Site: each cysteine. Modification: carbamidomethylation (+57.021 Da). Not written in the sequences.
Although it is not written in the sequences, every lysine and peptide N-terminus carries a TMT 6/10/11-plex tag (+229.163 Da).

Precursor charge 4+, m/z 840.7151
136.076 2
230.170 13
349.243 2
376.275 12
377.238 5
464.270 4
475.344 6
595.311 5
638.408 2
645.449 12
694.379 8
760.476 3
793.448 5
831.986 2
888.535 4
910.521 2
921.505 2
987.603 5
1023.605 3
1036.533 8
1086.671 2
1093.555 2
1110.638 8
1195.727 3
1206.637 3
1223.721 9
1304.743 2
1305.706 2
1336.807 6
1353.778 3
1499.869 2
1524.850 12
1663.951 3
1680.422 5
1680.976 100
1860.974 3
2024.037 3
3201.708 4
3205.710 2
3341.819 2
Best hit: CKYISLIYTNYEAGKDDYVK
ID confidence: 99%
Runners-up: n/a
Mass error: +0.6 ppm
Matched intensity: 29%
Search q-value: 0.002
From protein: Glutathione S-transferase P (GSTP1, P09211)
Organism: Homo sapiens
Observed mass: 3358.831 Da
Residues whose order the peaks leave open: C1-Y3, T9-E12, A13-D17
What each peak is: 136.076 = imm(Y), 230.170 = tag ion, 376.275 = y1, 475.344 = y2, 638.408 = y3, 910.521 = b3, 1023.605 = b4, 1110.638 = b5, 1195.727 = a6, 1223.721 = b6, 1336.807 = b7, 1353.778 = y8, 1499.869 = b8, 1680.422 = parent^2, 1860.974 = y12, 2024.037 = y13

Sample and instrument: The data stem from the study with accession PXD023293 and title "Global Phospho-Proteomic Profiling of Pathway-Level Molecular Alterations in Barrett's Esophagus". Material from Homo sapiens was analysed. Sample conditions: material: esophageal biopsy; multiplexed: Barrett's esophagus, paired adjacent normal and non-Barrett's control biopsies. The proteins were cleaved with trypsin. Acquired on Q Exactive HF-X. Peaks come from MaxQuant's processed lists, in which most multiply charged fragments are given as 1+.